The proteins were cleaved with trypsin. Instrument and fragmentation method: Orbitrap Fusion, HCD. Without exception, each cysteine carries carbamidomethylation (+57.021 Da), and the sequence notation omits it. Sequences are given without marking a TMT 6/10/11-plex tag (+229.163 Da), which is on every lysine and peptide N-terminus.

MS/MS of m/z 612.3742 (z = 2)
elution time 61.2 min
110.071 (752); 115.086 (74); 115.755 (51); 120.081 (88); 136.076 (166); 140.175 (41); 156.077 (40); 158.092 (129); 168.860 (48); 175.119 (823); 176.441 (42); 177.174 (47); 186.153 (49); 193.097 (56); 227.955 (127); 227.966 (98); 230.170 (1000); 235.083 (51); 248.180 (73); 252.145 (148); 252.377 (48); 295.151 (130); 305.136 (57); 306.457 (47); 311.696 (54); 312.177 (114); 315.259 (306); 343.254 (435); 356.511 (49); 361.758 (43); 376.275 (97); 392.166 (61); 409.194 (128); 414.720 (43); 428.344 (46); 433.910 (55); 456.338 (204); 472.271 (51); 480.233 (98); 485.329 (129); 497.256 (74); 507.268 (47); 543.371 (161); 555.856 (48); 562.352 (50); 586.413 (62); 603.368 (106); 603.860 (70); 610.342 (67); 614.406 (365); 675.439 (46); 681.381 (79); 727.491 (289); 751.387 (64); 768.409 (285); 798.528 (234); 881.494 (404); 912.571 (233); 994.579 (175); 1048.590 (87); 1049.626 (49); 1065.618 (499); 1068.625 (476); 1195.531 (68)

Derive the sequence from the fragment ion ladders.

The 2+ precursor ion, m/z 612.3742, has neutral mass 1222.734 Da.

y ladder, read from the C-terminal end, beginning with water plus a proton (19.018):
y1 175.119: +156.101 = R
y2 312.177: +137.058 = H
y4 497.256: +185.079 = a mass that would fit A + N, or G + Q
y5 610.342: +113.086 = L/I
y6 681.381: +71.039 = A
y7 768.409: +87.028 = S
y8 881.494: +113.085 = L/I
The last y ion falls 342.25 short of MH+, which corresponds to L/I with the terminal +229.16

b ladder from the N-terminus, baseline proton = 1.007:
b1 343.254: +342.247 = L/I with the terminal +229.16
b2 456.338: +113.084 = L/I
b3 543.371: +87.033 = S
b4 614.406: +71.035 = A
b5 727.491: +113.085 = L/I
b6 798.528: +71.037 = A
b7 912.571: +114.043 = N
b8 1049.626: +137.055 = H
Last b -> MH+ - H2O (whole peptide): 156.10 = R

The peptide comes out as LLSAIANHR, calculated mass 1222.735 Da. The masses do not tell L from I, so that choice is not read from the ladders.

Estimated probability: 99%
Annotation: imm(H) = 110.071; y1-NH3 = 158.092; y1 = 175.119; cleaved tag = 230.170; y2-NH3 = 295.151; y2 = 312.177; a1 = 315.259; b1 = 343.254; y3-NH3 = 409.194; a2 = 428.344; b2 = 456.338; y4-NH3 = 480.233; y4 = 497.256; b3 = 543.371; a4 = 586.413; precursor-H2O++ = 603.368; precursor-NH3++ = 603.860; y5 = 610.342; b4 = 614.406; y6 = 681.381; b5 = 727.491; y7-NH3 = 751.387; y7 = 768.409; b6 = 798.528; y8 = 881.494; b7 = 912.571; b8 = 1049.626